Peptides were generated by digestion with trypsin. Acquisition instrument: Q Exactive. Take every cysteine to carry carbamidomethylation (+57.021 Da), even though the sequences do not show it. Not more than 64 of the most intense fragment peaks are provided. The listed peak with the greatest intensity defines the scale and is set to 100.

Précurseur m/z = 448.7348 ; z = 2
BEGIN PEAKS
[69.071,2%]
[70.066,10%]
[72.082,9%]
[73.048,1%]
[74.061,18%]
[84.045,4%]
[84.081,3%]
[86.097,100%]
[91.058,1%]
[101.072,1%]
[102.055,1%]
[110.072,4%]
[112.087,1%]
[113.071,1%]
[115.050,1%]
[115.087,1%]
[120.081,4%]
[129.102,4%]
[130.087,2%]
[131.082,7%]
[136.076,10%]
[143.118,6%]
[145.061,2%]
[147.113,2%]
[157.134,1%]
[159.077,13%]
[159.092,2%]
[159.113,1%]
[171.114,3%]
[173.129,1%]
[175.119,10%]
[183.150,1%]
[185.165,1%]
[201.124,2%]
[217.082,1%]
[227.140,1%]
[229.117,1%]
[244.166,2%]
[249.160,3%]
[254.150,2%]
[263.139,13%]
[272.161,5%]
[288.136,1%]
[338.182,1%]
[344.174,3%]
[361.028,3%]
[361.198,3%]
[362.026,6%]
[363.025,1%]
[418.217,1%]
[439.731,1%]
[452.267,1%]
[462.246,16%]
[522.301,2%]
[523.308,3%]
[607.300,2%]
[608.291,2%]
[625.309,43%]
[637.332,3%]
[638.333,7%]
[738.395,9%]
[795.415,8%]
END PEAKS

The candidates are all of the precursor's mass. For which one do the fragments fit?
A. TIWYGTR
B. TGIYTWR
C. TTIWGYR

The answer is TGIYTWR, option B. A count of matched b and y ions gives 2 for A, 8 for B and 3 for C.

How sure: strong, 95%
Annotated peaks:
ion	m/z
a1	74.06
Imm-L/I	86.10
Imm-R-NH3	112.09
a2	131.08
Imm-Y	136.08
internal GI-CO	143.12
b2	159.08
Imm-W	159.09
internal GI	171.11
y1	175.12
a3	244.17
b3-H2O	254.15
b3	272.16
internal TW	288.14
y2-NH3	344.17
y2	361.20
precursor-H2O^2	439.73
y3	462.25
y4-H2O	607.30
y4	625.31
y5	738.40
y6	795.42